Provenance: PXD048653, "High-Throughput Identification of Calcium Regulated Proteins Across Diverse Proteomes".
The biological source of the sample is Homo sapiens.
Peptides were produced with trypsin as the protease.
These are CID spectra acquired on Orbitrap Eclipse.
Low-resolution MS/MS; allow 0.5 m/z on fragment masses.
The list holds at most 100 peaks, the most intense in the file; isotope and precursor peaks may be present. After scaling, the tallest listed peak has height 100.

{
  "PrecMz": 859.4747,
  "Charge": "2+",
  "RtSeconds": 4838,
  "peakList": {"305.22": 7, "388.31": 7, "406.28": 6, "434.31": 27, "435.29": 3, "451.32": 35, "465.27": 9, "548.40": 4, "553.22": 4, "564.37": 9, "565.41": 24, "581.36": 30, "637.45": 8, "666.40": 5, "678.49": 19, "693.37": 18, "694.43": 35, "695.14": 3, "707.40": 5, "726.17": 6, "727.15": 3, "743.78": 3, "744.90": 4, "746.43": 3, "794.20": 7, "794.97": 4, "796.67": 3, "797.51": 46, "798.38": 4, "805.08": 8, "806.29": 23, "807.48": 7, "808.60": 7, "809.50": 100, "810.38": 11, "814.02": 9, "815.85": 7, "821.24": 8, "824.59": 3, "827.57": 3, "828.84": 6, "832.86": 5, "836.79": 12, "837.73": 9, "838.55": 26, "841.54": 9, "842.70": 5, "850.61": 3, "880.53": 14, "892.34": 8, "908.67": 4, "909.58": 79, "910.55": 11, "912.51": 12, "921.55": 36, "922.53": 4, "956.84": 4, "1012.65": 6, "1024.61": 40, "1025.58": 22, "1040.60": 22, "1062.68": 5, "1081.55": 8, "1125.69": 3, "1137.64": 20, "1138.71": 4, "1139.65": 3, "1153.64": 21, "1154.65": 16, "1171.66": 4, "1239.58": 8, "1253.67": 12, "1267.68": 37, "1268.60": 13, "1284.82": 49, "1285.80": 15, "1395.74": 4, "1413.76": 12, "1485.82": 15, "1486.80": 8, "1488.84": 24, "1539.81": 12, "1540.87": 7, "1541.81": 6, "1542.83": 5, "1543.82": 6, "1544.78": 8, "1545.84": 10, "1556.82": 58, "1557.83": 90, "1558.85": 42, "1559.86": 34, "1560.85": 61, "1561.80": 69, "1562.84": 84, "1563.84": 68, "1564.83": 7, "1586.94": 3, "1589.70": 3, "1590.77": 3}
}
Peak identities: 451.32 y1 +K[+304.2071], 565.41 y2 +N, 678.49 y3 +L, 838.55 y4 +C[+57.0215], 909.58 y5 +A, 1024.61 y6 +D, 1137.64 y7 +I, 1284.82 y8 +F, 434.31 b1 +[+304.2071]-E, 581.36 b2 +F, 694.43 b3 +I, 809.50 b4 +D, 880.53 b5 +A, 1040.60 b6 +C[+57.0215], 1153.64 b7 +L, 1267.68 b8 +N, 548.40 y2-NH3, 564.37 b2-NH3, 406.28 a1, 666.40 a3, 1012.65 a6, 1125.69 a7, 850.61 precursor-H2O^2+, 435.29 b1 isotope, 810.38 b4 isotope, 910.55 y5 isotope, 1025.58 y6 isotope, 1138.71 y7 isotope, 1154.65 b7 isotope, 1268.60 b8 isotope, 1285.80 y8 isotope
Assignment: [+304.2071]-EFIDAC[+57.0215]LNK[+304.2071] (0.99)
Modified residues: a TMTpro tag on the N-terminus, carbamidomethylation on C6 and a TMTpro tag on K9; Chemical formula: C64[13C]14H126N14[15N]4O22S; Monoisotopic mass: 1716.9366 Da; Bond coverage: 8 of 8; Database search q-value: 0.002; Neutral mass: 1716.935 Da; Residues whose order the peaks leave open: none